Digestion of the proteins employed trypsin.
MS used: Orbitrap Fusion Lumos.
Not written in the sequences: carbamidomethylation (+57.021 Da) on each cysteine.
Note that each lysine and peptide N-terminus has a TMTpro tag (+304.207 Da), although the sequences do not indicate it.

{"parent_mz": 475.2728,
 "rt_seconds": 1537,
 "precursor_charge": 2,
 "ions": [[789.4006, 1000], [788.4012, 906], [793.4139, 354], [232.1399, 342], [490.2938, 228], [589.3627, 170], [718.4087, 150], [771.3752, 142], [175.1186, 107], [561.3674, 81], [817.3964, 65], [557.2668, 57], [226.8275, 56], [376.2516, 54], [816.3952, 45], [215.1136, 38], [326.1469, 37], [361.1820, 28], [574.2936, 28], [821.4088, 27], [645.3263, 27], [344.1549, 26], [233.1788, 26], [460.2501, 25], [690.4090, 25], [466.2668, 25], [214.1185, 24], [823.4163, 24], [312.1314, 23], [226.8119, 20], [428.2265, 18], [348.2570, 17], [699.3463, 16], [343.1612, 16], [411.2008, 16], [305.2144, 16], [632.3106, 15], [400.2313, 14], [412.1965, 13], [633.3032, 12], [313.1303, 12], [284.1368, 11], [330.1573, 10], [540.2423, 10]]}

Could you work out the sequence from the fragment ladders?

Precursor m/z = 475.2728, charge = 2+, neutral mass = 948.531 Da.

y ladder as read from the C-terminus, with water plus a proton (19.018) as the base:
y1 175.1186: +156.1008 = R
y2 232.1399: +57.0213 = G
y4 460.2501: +228.1102 = a mass that would fit D + L/I, or E + V, or M + P
y(n) 574.2936: +114.0435 = a mass that would fit N, or G + G
Delta (MH+ - last y): 375.24 = A with the terminal +304.21

b fragments, read from the N-terminus, starting with one proton (1.007):
b1 376.2516: +375.2443 = A with the terminal +304.21
b(n) 490.2938: +114.0422 = a mass that would fit N, or G + G
b(n) 718.4087: +228.1149 = a mass that would fit D + L/I, or E + V
The last b ion falls 213.12 short of MH+ minus water, which corresponds to a mass that would fit G + R, or N + V

These steps get as far as A<114.0422><228.1149>GR, leaving the gaps open.

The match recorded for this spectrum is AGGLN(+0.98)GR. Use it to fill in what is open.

114.0422 = GG (calculated 114.043)
228.1149 = LN(+0.98) (calculated 228.111)
Peptide mass: 948.531 Da (calculated).

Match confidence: good, 95%
Ions assigned: 175.1186 y1, 215.1136 y2-NH3, 232.1399 y2, 305.2144 whole tag, 343.1612 GGLN(+0.98) internal, 348.2570 a1, 376.2516 b1, 460.2501 y4, 466.2668 prec-H2O(2+), 490.2938 b3, 557.2668 y6-NH3, 574.2936 y6, 690.4090 a5, 718.4087 b5